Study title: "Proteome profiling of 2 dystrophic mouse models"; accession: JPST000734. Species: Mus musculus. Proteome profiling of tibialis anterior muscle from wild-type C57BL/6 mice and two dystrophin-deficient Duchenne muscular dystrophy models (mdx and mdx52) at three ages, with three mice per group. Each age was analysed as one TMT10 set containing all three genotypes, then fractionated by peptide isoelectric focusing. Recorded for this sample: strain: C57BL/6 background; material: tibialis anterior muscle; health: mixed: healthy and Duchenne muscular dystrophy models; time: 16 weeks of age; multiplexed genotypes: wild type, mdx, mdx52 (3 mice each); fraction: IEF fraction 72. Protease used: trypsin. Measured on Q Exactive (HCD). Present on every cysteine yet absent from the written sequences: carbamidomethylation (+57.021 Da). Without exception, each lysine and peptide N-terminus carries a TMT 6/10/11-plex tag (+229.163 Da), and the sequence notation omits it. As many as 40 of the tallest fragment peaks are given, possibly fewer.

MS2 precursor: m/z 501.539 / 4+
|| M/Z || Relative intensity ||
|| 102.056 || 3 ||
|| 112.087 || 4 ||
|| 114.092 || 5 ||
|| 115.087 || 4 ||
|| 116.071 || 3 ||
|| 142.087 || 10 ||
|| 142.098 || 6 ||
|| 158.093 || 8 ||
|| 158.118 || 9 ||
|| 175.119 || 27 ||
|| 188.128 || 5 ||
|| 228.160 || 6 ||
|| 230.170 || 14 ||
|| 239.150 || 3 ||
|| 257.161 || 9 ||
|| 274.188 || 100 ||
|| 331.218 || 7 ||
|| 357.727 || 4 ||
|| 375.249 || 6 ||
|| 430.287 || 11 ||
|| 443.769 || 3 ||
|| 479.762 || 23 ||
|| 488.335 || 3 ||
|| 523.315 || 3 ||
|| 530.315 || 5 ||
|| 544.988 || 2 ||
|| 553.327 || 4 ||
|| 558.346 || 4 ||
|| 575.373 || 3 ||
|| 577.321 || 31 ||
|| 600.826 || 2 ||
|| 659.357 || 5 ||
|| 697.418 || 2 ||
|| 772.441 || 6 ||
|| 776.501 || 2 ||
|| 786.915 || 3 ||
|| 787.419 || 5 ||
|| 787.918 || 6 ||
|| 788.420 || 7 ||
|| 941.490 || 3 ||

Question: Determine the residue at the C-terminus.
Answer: Residue: arginine (R).

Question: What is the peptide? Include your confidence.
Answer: TVQREDIEKGDVR (99%)

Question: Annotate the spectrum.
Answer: 102.056 is imm(E) | 112.087 is imm(R-NH3) | 158.093 is y1-NH3 | 175.119 is y1 | 230.170 is tag ion | 257.161 is y2-NH3 | 274.188 is y2 | 331.218 is b1 | 357.727 is b4^2 | 430.287 is b2 | 479.762 is b6^2 | 523.315 is y7^2 | 530.315 is KGD internal | 558.346 is b3 | 577.321 is b11^3 | 600.826 is b8^2 | 659.357 is EKGD internal | 697.418 is b4-NH3 | 941.490 is b6-NH3

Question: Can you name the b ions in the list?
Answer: b1, b2, b3, b4, b6, b8 and b11.